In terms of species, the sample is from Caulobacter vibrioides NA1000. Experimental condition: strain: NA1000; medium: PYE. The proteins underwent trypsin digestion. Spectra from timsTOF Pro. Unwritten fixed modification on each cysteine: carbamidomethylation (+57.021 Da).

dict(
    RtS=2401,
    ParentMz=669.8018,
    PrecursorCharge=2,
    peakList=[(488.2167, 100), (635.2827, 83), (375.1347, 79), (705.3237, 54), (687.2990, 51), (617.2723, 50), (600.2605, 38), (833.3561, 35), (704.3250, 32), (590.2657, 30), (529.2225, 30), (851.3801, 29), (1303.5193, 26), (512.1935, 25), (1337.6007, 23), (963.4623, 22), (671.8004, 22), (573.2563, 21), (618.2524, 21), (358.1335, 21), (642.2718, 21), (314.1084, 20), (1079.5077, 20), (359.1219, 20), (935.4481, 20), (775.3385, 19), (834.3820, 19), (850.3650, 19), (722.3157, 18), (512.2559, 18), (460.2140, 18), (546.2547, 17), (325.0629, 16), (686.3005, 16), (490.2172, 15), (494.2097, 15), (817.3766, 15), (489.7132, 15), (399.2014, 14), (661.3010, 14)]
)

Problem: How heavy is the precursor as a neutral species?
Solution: (m/z − 1.00728) × 2 = 1337.589 Da.

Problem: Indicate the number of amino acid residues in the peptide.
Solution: Residue count: 12.

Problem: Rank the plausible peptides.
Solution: MDQLFSAGLNNE (near certain)

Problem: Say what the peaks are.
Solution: y3-H2O (358.1335), y3-NH3 (359.1219), b3 (375.1347), GLNN internal (399.2014), b4 (488.2167), y5-NH3 (529.2225), y5 (546.2547), y6-NH3 (600.2605), b5-H2O (617.2723), b5-NH3 (618.2524), b5 (635.2827), parent-NH3++ (661.3010), y7-H2O (686.3005), y7-NH3 (687.2990), y7 (704.3250), b6 (722.3157), b7-H2O (775.3385), b8-NH3 (833.3561), b8 (850.3650), y8 (851.3801), b9 (963.4623)

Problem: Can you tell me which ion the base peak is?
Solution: It is b4 at m/z 488.2167: the first 4 residues (MDQL), charge 1+.

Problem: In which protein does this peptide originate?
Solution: TonB-dependent receptor (CCNA_01830, A0A0H3CAE7), residues 365 to 376.

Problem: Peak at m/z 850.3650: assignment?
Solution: The peak at m/z 850.3650 is assigned to b8, which represents the first 8 residues (MDQLFSAG), charge 1+.